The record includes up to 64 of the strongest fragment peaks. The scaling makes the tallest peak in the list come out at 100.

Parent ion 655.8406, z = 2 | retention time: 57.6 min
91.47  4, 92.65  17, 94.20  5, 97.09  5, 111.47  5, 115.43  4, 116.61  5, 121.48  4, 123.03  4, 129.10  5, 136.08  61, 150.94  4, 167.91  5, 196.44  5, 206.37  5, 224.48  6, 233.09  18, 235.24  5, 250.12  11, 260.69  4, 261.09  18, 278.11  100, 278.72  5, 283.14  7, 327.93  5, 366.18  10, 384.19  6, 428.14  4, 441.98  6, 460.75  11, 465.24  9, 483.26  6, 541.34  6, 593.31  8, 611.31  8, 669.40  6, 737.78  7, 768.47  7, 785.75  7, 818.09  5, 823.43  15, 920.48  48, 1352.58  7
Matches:
1. YNIPGGATVQYK, 90%
PTMs: none | Molecular formula: C60H91N15O18 | Monoisotopic mass: 1309.6667 Da | Intensity explained: 59% | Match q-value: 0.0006 | Protein: peptidylprolyl isomerase (FKBP4, A0A671VNT5) | Residues whose order the peaks leave open: Y1-N2, G5-K12
What each peak is: y1-H2O at 129.10 | imm. Y at 136.08 | a2 at 250.12 | b2-NH3 at 261.09 | b2 at 278.11 | int(PGGA) at 283.14 | int(PGGAT) at 384.19 | y9++ at 460.75 | int(PGGATV) at 483.26 | y8 at 823.43 | y9 at 920.48

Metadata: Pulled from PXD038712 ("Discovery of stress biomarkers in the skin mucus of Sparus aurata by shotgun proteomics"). Origin (species): Sparus aurata. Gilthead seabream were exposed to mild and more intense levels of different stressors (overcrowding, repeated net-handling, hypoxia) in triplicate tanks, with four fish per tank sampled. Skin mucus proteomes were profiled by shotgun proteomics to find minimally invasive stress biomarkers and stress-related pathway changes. Recorded for this sample: material: skin mucus; treatment: hypoxia. The proteins were cleaved with trypsin. The instrument used was Q Exactive.